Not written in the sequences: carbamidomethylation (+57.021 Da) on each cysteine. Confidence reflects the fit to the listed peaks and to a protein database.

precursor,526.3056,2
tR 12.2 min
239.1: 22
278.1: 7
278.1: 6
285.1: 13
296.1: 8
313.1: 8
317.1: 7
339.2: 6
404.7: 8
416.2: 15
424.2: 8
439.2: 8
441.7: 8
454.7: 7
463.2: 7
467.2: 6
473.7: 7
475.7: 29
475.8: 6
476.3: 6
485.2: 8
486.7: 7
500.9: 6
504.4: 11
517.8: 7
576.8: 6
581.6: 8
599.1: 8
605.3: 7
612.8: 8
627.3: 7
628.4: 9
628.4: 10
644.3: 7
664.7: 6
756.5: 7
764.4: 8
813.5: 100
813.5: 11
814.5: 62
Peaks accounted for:
- y(3) +QIR, 416.2
- y(5) +VL, 628.4
- y(6) +Q, 756.5
- y(7) +G, 813.5
- y(8)++ +H, 475.7
- b(2) +TH, 239.1
- b(3) +G, 296.1
- b(4) +Q, 424.2
- b(7) +VLQ, 764.4
- b(3)-H2O, 278.1
Proposed peptide: THGQVLQIR
Probability: 0.99
Modifications: none; Elemental formula: C45H78N16O13; Mass error: +3.1 ppm; Matched intensity: 43%; From protein: 60S ribosomal protein L18a (A0A7L5NT23); Order not shown by the fragments: V5-L6, I8-R9

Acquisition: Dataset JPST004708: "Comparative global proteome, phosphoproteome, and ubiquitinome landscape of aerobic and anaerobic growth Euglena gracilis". Sample from Euglena gracilis. Conditions of this sample: strain: NIES-48; material: cells; treatment: aerobic; medium: nitrogen-free modified Cramer-Myers medium pH 3.5; extract: K-epsilon-GG ubiquitin remnant peptide enrichment; method: timsTOF HT, 60 min gradient, DDA. Cleavage enzyme: trypsin. Fragment m/z values are accurate only to about 0.5.